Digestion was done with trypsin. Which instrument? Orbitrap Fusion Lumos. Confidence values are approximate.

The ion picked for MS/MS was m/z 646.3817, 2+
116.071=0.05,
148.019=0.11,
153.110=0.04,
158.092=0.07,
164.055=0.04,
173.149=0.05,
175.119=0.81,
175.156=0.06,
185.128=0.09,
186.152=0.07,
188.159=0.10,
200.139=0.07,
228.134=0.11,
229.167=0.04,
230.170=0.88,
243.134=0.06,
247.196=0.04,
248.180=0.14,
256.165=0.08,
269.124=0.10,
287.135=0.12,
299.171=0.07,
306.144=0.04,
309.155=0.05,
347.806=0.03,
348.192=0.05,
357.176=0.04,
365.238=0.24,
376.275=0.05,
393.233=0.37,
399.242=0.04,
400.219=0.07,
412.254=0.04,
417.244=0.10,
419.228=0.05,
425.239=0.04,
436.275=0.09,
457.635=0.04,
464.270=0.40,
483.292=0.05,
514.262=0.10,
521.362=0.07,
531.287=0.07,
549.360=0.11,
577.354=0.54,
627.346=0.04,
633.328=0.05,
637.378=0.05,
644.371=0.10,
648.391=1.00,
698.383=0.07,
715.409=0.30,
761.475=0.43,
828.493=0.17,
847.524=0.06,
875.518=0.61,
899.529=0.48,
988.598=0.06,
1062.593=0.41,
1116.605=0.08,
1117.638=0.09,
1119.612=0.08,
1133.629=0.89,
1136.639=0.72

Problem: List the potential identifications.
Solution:
#1 [TMT6plex]-YAIALNLER, 0.99

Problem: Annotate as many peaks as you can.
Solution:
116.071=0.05 [?],
148.019=0.11 [?],
153.110=0.04 [?],
158.092=0.07 [y(1)-NH3],
164.055=0.04 [?],
173.149=0.05 [?],
175.119=0.81 [y(1)],
175.156=0.06 [?],
185.128=0.09 [internal-AI],
186.152=0.07 [?],
188.159=0.10 [?],
200.139=0.07 [internal-LN-CO],
228.134=0.11 [internal-LN],
229.167=0.04 [?],
230.170=0.88 [intact tag],
243.134=0.06 [internal-LE],
247.196=0.04 [?],
248.180=0.14 [?],
256.165=0.08 [internal-AIA],
269.124=0.10 [?],
287.135=0.12 [y(2)-NH3],
299.171=0.07 [internal-ALN],
306.144=0.04 [?],
309.155=0.05 [?],
347.806=0.03 [?],
348.192=0.05 [?],
357.176=0.04 [internal-NLE],
365.238=0.24 [a(1)],
376.275=0.05 [?],
393.233=0.37 [b(1)],
399.242=0.04 [?],
400.219=0.07 [y(3)-NH3],
412.254=0.04 [internal-IALN],
417.244=0.10 [y(3)],
419.228=0.05 [?],
425.239=0.04 [?],
436.275=0.09 [a(2)],
457.635=0.04 [?],
464.270=0.40 [b(2)],
483.292=0.05 [?],
514.262=0.10 [y(4)-NH3],
521.362=0.07 [?],
531.287=0.07 [y(4)],
549.360=0.11 [a(3)],
577.354=0.54 [b(3)],
627.346=0.04 [y(5)-NH3],
633.328=0.05 [?],
637.378=0.05 [parent-H2O(2+)],
644.371=0.10 [y(5)],
648.391=1.00 [b(4)],
698.383=0.07 [y(6)-NH3],
715.409=0.30 [y(6)],
761.475=0.43 [b(5)],
828.493=0.17 [y(7)],
847.524=0.06 [a(6)],
875.518=0.61 [b(6)],
899.529=0.48 [y(8)],
988.598=0.06 [b(7)],
1062.593=0.41 [?],
1116.605=0.08 [?],
1117.638=0.09 [b(8)],
1119.612=0.08 [?],
1133.629=0.89 [?],
1136.639=0.72 [?]

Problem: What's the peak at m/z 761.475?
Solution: The peak at m/z 761.475 is b(5): the first 5 residues (YAIAL), charge 1+.

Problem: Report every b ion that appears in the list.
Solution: b1, b2, b3, b4, b5, b6, b7 and b8.

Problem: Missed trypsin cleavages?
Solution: No site was missed.

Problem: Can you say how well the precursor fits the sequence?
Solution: The theoretical m/z is 646.3822, which gives an error of -0.8 ppm.